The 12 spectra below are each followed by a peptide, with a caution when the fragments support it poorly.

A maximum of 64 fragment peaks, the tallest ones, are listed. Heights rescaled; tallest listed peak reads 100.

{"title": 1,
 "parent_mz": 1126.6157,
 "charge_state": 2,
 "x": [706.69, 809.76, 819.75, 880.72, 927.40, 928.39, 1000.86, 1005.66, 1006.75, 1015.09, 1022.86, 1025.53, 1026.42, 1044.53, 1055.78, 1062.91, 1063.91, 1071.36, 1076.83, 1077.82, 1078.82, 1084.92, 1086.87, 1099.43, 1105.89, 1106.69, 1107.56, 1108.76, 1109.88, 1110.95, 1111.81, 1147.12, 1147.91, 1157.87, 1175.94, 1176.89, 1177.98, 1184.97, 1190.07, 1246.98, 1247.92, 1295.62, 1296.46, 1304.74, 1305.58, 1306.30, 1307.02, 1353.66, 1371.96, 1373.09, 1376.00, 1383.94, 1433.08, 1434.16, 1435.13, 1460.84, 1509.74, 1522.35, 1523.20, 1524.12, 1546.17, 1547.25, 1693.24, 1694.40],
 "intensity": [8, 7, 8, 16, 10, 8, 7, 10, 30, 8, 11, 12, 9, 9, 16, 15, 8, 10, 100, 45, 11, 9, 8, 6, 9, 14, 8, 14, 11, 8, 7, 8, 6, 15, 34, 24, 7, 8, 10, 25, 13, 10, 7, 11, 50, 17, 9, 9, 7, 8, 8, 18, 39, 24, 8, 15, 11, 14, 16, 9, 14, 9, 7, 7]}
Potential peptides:
* LLGGFAFIGEGIPVATGAAFNTK picked at isotope +1	90%
Peaks accounted for: b_7 = 706.69, y_8 = 809.76, b_8 = 819.75, y_9 = 880.72, b_10 = 1005.66, b_11 = 1062.91, b_11 13C = 1063.91, y_11 = 1076.83, y_11 13C = 1077.82, b_12-H2O = 1157.87, b_12 = 1175.94, b_12 13C = 1176.89, y_13 = 1246.98, y_13 13C = 1247.92, b_14 = 1371.96, y_14 = 1376.00, y_15 = 1433.08, y_15 13C = 1434.16, y_16 = 1546.17, y_16 13C = 1547.25, y_17 = 1693.24, y_17 13C = 1694.40

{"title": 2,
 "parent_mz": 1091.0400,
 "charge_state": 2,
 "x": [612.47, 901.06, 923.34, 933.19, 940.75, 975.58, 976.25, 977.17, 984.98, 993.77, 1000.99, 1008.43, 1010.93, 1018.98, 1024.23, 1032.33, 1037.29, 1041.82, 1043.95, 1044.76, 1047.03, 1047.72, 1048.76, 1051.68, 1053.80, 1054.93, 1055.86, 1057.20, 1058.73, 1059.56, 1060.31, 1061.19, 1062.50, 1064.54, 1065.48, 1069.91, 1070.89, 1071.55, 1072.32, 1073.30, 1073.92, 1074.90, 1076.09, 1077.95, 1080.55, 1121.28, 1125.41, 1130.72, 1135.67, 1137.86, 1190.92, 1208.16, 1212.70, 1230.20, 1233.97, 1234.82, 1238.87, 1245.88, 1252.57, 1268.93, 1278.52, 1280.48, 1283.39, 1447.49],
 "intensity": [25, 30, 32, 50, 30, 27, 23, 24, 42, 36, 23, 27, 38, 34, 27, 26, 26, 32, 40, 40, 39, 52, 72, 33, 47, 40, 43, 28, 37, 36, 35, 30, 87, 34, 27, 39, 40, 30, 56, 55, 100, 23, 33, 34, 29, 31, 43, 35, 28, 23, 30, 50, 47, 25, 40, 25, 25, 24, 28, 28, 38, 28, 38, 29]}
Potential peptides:
* NVAQAEEVASQIQSLHGQDR picked at isotope +1	55%
* something else	45%
Peaks accounted for: y_5 = 612.47

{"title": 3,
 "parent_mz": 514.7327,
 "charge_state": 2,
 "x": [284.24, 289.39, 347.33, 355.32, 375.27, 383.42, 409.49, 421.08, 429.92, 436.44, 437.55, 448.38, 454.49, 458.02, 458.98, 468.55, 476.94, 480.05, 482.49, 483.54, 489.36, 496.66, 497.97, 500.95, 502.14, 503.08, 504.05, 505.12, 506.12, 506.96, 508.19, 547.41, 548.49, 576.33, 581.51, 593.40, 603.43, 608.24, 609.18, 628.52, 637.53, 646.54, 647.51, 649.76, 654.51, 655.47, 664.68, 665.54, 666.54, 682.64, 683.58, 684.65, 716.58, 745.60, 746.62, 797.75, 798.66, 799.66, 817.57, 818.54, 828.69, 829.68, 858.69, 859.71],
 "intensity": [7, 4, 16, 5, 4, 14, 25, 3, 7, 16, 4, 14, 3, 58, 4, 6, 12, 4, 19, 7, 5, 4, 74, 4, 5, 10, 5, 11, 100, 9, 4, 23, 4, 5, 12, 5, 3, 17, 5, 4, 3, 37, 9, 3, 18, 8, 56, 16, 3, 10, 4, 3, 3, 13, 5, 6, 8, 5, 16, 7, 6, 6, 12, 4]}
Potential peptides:
* NPYW(diox)FNR	90%
Peaks accounted for: y_2 = 289.39, a_3 = 347.33, b_3 = 375.27, y_5++ = 409.49, y_3 = 436.44, y_3 13C = 437.55, y_6++ = 458.02, parent-H2O++ = 506.12, b_4-NH3 = 576.33, b_4 = 593.40, y_4 = 654.51, y_4 13C = 655.47, y_5 = 817.57, y_5 13C = 818.54

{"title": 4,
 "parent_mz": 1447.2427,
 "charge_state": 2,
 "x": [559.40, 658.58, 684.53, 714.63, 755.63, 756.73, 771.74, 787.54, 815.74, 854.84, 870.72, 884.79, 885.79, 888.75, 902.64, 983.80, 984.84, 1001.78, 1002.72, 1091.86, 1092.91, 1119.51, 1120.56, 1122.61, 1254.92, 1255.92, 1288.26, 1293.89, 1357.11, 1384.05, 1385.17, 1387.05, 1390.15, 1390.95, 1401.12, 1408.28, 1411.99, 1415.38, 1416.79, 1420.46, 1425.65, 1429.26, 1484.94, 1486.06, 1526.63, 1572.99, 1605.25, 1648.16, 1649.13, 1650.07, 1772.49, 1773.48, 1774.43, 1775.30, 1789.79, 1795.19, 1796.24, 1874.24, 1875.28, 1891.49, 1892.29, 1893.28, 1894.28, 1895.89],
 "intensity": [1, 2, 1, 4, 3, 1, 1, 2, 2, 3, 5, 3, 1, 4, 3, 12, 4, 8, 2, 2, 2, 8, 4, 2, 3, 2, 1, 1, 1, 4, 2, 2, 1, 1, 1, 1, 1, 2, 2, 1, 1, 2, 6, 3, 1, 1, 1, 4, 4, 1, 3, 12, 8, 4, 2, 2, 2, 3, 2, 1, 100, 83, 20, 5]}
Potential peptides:
* FALGVAVETLPFYTEYFETPYPLPK picked at isotope +1	99%
Peaks accounted for: y_6 = 714.63, b_8 = 787.54, y_7 = 815.74, b_9-H2O = 870.72, b_9 = 888.75, b_10-H2O = 983.80, b_10-H2O 13C = 984.84, b_10 = 1001.78, b_10 13C = 1002.72, y_9 = 1091.86, y_9 13C = 1092.91, y_10 = 1254.92, y_10 13C = 1255.92, y_11 = 1384.05, y_11 13C = 1385.17, y_12 = 1484.94, y_12 13C = 1486.06, y_13 = 1648.16, y_13 13C = 1649.13, y_14 = 1795.19, y_14 13C = 1796.24, y_15-H2O = 1874.24, y_15-H2O 13C = 1875.28, y_15 = 1892.29, y_15 13C = 1893.28

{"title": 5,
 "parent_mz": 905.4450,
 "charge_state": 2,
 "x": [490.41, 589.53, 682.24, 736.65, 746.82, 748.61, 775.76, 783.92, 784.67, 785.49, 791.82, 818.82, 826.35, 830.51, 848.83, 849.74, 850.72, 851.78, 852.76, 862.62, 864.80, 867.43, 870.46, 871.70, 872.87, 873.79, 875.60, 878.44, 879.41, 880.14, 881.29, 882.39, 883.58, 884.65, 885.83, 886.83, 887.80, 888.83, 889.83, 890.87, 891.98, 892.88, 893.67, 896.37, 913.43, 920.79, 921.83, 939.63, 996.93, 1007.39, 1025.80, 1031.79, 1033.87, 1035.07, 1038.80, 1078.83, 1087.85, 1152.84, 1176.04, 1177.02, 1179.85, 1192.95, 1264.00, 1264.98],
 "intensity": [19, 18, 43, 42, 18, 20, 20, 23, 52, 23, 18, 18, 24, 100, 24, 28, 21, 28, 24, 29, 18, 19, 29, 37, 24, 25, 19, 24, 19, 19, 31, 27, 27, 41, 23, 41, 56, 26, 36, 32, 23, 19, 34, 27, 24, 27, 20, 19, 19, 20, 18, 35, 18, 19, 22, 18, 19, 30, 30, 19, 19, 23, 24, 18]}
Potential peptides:
* STNNEANSAALFVDLSR picked at isotope +1	99%
Peaks accounted for: y_4 = 490.41, y_5 = 589.53, y_6 = 736.65, y_7 = 849.74, parent-H2O++ = 896.37, y_8 = 920.79, y_8 13C = 921.83, y_10 = 1078.83, y_11 = 1192.95, y_12 = 1264.00, y_12 13C = 1264.98

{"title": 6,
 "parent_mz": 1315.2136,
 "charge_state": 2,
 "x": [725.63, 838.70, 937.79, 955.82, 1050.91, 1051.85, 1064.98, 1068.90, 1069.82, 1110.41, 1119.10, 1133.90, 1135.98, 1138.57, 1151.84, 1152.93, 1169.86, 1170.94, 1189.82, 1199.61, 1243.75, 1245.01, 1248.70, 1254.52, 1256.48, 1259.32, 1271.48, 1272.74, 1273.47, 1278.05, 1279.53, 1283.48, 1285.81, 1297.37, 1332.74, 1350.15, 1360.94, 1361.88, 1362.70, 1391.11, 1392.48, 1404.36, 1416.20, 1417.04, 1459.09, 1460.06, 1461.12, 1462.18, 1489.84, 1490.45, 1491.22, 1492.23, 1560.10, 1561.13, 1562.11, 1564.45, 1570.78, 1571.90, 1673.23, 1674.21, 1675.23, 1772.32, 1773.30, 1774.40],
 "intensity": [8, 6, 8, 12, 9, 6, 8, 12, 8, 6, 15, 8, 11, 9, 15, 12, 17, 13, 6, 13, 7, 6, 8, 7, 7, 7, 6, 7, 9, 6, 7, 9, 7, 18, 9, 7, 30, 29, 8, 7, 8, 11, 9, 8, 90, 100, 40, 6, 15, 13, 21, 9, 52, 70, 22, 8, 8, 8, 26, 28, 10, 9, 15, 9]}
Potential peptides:
* LSVAASEVVVLTPANFDEIVLDPTK picked at isotope +2	55%
* LSVAASEVVVLTPAN(deam)FDEIVLDPTK picked at isotope +1	5%
* something else	40%
Peaks accounted for for the leading candidate: b_9-H2O = 838.70, b_10-H2O = 937.79, b_10 = 955.82, b_11-H2O = 1050.91, b_11-H2O 13C = 1051.85, b_11 = 1068.90, b_11 13C = 1069.82, b_12-H2O = 1151.84, b_12-H2O 13C = 1152.93, b_12 = 1169.86, b_12 13C = 1170.94, y_11-H2O = 1272.74, y_13 = 1459.09, y_13 13C = 1460.06, y_14 = 1560.10, y_15 = 1673.23, y_15 13C = 1674.21, y_16 = 1772.32

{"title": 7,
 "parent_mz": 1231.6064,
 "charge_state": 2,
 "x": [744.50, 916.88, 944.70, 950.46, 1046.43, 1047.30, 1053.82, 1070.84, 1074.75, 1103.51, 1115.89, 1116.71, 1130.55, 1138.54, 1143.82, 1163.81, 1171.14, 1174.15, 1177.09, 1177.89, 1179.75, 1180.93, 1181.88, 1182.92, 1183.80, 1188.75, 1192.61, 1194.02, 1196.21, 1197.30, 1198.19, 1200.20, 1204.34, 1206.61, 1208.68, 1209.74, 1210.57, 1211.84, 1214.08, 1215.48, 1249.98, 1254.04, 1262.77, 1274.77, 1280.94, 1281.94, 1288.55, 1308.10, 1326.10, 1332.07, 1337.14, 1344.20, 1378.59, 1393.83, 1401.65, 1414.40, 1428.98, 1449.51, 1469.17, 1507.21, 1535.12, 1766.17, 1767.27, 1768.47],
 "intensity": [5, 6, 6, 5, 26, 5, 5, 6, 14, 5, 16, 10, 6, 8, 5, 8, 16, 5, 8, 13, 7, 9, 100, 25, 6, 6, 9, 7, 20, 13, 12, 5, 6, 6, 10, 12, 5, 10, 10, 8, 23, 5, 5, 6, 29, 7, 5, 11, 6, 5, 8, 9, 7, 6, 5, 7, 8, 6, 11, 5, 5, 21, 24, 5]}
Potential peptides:
* EVAAPEVPSEEAAPPAATPELEEK picked at isotope +1	60%
* something else	40%
Peaks accounted for: y_6 = 744.50, y_8 = 916.88, y_20++ = 1046.43, b_11 = 1138.54, y_11-H2O = 1163.81, y_11 = 1181.88, y_11 13C = 1182.92, b_12 = 1209.74, b_12 13C = 1210.57, b_13-H2O = 1262.77, b_13 = 1280.94, b_13 13C = 1281.94, y_17 = 1766.17, y_17 13C = 1767.27

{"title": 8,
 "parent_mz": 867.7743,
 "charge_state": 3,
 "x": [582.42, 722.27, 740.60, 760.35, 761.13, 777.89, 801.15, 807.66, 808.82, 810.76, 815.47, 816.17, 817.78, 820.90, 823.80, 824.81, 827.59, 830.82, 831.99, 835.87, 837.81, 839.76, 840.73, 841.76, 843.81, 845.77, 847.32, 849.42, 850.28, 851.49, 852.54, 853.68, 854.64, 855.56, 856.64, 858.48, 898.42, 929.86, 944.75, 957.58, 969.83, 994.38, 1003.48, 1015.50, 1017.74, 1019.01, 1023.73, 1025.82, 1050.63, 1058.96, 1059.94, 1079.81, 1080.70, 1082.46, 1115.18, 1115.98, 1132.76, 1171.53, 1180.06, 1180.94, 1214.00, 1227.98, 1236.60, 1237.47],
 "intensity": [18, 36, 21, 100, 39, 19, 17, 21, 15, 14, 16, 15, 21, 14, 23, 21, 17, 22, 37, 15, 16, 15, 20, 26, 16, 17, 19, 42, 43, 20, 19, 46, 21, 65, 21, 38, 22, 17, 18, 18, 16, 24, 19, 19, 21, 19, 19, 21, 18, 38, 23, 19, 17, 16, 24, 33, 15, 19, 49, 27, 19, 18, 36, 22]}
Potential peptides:
* KLEIEEVQQ(deam)ELQDDSHQIYVR picked at isotope +1	30%
* KLEIEEVQQELQ(deam)DDSHQIYVR picked at isotope +1	20%
* KLEIEEVQQELQDDSHQIYVR picked at isotope +2	15%
* KLEIEEVQ(deam)QELQDDSHQIYVR picked at isotope +1	15%
Peaks accounted for for the leading candidate: b_18+++ = 722.27, y_6 = 815.47, b_14++ = 850.28, y_15++ = 929.86, y_16++ = 994.38, y_17++ = 1058.96, b_18++ = 1082.46, y_18++ = 1115.98, y_19++ = 1180.06, y_20++ = 1236.60

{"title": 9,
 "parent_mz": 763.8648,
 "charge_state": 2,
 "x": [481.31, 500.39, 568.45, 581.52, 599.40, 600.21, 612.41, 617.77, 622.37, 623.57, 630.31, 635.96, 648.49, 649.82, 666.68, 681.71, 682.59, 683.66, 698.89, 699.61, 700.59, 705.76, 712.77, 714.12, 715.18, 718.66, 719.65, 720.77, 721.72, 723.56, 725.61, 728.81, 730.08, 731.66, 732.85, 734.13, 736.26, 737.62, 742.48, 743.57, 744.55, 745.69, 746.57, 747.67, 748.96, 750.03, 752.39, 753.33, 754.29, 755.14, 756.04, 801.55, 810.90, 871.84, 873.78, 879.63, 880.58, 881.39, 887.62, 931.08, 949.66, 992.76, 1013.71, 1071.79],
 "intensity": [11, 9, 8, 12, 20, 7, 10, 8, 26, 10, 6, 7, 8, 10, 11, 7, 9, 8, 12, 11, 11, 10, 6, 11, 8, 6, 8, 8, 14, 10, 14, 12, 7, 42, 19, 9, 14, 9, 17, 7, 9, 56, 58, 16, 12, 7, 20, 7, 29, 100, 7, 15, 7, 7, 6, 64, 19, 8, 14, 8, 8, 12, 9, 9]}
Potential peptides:
* SADSSSIGTVTTGESK	40%
* something else	60%
Peaks accounted for: y_6 = 622.37, b_7-H2O = 630.31, b_7 = 648.49, y_15++ = 720.77, y_7 = 721.72, parent-H2O++ = 755.14, y_9 = 879.63, y_9 13C = 880.58, b_10-H2O = 887.62, y_10 = 992.76

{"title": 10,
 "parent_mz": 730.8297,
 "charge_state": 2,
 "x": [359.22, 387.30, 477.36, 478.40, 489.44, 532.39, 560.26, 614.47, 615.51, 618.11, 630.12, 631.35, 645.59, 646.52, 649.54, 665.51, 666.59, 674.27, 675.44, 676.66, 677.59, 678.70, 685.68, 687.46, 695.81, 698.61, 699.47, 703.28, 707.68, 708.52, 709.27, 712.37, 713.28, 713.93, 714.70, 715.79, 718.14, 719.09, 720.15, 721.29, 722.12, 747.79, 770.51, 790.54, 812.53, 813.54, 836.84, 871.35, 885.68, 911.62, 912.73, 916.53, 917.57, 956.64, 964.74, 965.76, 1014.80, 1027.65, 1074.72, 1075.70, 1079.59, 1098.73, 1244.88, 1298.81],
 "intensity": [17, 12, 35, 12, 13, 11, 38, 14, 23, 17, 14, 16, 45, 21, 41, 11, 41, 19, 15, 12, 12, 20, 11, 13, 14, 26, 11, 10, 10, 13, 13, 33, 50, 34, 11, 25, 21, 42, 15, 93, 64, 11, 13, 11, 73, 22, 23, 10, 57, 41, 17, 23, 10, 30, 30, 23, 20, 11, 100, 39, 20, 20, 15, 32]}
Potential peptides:
* SEGIYVYDTN(deam)GNK	55%
* SEGIYVYDTNGN(deam)K	5%
* something else	40%
Peaks accounted for for the leading candidate: b_4 = 387.30, b_5-H2O = 532.39, y_6 or b_6 = 649.54, y_12++ = 687.46, y_7 = 812.53, y_7 13C = 813.54, y_8 = 911.62, y_8 13C = 912.73, y_9 = 1074.72, y_9 13C = 1075.70, y_11 = 1244.88

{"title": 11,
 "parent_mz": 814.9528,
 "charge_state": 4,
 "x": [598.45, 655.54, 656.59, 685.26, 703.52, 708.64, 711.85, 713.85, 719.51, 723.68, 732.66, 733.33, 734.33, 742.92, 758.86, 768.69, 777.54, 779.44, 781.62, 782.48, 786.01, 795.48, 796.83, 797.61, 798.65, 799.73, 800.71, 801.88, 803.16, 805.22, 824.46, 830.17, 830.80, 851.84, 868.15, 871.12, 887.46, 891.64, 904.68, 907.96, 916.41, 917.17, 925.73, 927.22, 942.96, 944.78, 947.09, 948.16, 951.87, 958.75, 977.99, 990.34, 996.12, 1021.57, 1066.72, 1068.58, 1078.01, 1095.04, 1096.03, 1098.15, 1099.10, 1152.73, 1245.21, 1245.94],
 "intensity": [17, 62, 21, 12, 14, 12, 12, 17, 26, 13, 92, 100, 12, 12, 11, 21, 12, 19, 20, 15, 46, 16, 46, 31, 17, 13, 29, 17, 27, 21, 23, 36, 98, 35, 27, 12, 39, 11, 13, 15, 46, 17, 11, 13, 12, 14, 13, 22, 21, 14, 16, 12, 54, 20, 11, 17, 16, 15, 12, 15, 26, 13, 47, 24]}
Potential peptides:
* EVSGVKVLQLETAAGAAIRFFDNAIGINVPR picked at isotope +1	45%
* EVSGVKVLQ(deam)LETAAGAAIRFFDNAIGINVPR	40%
* something else	15%
Peaks accounted for for the leading candidate: y_5 = 598.45, y_6 = 655.54, y_6 13C = 656.59, b_16++ = 777.54, b_8-NH3 = 795.48, b_24+++ = 830.17, y_15++ = 851.84, y_16++ = 887.46, y_17++ = 916.41, y_18++ = 951.87, y_10 = 1068.58

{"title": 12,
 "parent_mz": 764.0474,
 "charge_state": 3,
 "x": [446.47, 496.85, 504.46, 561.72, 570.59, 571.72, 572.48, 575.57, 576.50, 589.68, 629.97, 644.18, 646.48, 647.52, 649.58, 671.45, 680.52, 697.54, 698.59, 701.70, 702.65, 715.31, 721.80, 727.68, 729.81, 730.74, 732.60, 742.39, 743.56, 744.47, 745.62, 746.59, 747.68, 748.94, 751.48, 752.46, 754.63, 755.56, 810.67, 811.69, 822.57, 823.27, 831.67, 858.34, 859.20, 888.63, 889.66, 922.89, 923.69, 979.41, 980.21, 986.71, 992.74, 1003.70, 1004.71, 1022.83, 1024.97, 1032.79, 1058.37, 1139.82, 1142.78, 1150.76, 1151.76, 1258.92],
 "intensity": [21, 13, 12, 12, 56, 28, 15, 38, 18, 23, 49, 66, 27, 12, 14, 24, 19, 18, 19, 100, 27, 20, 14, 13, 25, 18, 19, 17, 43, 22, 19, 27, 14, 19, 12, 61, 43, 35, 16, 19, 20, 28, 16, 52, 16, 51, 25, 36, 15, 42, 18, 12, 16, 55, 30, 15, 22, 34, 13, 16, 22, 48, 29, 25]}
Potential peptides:
* IKHEQENLFFDGANAELSAR picked at isotope +1	50%
* IKHEQEN(deam)LFFDGANAELSAR	30%
* IKHEQ(deam)ENLFFDGANAELSAR	10%
* IKHEQENLFFDGAN(deam)AELSAR	5%
Peaks accounted for for the leading candidate: y_4 = 446.47, b_9++ = 570.59, y_5 = 575.57, y_5 13C = 576.50, b_10++ = 644.18, y_6 = 646.48, y_6 13C = 647.52, y_12++ = 649.58, b_11++ = 701.70, y_7-NH3 = 743.56, y_7-NH3 13C = 744.47, b_14++ = 822.57, y_8 = 831.67, b_15++ = 858.34, y_9 = 888.63, y_9 13C = 889.66, b_16++ = 922.89, b_17++ = 979.41, b_8 = 992.74, y_10 = 1003.70, y_10 13C = 1004.71, b_18++ = 1022.83, y_18++ = 1024.97, b_19++ = 1058.37, b_9 = 1139.82, y_11 = 1150.76, y_11 13C = 1151.76

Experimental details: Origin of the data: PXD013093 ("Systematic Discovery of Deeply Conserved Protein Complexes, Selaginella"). The sample originates from Selaginella moellendorffii. The proteins had been digested by trypsin. Spectra were acquired on Orbitrap Fusion Lumos. Fragment masses are of low resolution, good to about 0.5 m/z.